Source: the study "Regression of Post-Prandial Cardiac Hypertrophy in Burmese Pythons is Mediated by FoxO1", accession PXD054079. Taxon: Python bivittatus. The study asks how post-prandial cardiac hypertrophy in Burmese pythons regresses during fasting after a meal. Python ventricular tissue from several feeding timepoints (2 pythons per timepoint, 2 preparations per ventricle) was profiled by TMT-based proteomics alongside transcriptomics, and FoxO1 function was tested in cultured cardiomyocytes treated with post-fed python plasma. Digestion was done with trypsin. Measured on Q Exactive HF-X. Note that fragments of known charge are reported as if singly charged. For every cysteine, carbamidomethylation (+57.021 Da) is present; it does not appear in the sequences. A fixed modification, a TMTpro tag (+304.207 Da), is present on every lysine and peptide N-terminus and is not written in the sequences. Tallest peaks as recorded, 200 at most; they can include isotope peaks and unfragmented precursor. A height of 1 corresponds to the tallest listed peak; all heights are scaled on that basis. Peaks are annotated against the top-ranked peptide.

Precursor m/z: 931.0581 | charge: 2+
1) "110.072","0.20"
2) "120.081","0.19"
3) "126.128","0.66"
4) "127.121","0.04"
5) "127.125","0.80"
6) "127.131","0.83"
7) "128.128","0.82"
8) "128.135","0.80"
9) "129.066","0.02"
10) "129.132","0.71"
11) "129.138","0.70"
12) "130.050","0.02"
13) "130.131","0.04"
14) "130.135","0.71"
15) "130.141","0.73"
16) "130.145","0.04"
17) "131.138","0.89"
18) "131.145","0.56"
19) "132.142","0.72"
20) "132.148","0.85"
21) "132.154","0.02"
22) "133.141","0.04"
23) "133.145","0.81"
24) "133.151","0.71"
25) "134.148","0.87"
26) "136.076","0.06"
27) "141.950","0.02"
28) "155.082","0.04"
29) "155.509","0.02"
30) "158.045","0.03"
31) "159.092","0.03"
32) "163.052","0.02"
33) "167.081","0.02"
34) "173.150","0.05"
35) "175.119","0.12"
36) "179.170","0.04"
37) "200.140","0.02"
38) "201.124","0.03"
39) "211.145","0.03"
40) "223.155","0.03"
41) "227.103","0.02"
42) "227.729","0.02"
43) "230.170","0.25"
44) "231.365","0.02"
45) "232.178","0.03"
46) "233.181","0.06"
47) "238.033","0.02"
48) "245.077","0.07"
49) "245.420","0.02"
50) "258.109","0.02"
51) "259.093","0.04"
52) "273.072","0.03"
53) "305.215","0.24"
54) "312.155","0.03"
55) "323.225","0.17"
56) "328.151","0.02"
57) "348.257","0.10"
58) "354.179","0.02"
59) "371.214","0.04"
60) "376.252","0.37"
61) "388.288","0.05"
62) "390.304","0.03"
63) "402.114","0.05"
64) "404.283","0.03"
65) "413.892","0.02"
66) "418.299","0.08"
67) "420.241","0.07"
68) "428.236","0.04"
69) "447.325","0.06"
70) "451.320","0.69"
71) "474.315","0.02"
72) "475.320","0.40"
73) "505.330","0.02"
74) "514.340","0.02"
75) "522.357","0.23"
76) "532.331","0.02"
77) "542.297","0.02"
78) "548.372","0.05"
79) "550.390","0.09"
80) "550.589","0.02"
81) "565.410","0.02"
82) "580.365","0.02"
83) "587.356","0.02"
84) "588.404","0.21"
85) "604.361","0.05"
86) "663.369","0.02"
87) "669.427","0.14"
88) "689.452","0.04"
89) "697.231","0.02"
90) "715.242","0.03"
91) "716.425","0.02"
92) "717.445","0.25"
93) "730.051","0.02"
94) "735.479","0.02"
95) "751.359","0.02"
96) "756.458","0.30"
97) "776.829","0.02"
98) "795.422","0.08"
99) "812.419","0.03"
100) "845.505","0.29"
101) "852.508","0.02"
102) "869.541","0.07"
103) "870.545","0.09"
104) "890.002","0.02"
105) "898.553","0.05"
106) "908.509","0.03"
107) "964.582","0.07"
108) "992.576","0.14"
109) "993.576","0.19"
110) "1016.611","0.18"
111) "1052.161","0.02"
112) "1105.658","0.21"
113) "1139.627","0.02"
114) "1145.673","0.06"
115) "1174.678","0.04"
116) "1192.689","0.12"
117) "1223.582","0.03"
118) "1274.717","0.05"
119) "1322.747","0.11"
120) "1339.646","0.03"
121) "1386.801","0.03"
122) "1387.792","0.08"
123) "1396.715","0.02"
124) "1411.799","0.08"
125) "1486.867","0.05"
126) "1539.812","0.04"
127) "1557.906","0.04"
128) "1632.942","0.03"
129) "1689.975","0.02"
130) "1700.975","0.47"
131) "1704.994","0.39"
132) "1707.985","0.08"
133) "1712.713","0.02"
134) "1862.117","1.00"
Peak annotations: 451.320 y1; 522.357 y2; 669.427 y3; 756.458 y4; 869.541 y5; 1016.611 y6; 1386.801 y9; 376.252 b1; 475.320 b2; 588.404 b3; 717.445 b4; 845.505 b5; 992.576 b6; 1105.658 b7; 1192.689 b8; 505.330 y2-NH3; 852.508 y5-NH3; 1174.678 b8-H2O; 348.257 a1; 447.325 a2; 689.452 a4; 964.582 a6; 201.124 int. LS; 258.109 int. EQ; 120.081 imm(F); 305.215 whole tag; 126.128 reporter ion; 127.121 reporter ion; 127.125 reporter ion; 127.131 reporter ion; 128.128 reporter ion; 128.135 reporter ion; 129.132 reporter ion; 129.138 reporter ion; 130.131 reporter ion; 130.135 reporter ion; 130.141 reporter ion; 130.145 reporter ion; 131.138 reporter ion; 131.145 reporter ion; 132.142 reporter ion; 132.148 reporter ion; 132.154 reporter ion; 133.141 reporter ion; 133.145 reporter ion; 133.151 reporter ion; 134.148 reporter ion
Call: AVLEQFLSFAK (99%)
Modified residues: only the fixed ones; Elemental formula: C76[13C]14H143N15[15N]4O22; Monoisotopic mass: 1860.1006 Da; Bonds covered: 10 of 10; Organism: Python bivittatus; Precursor neutral mass: 1860.102 Da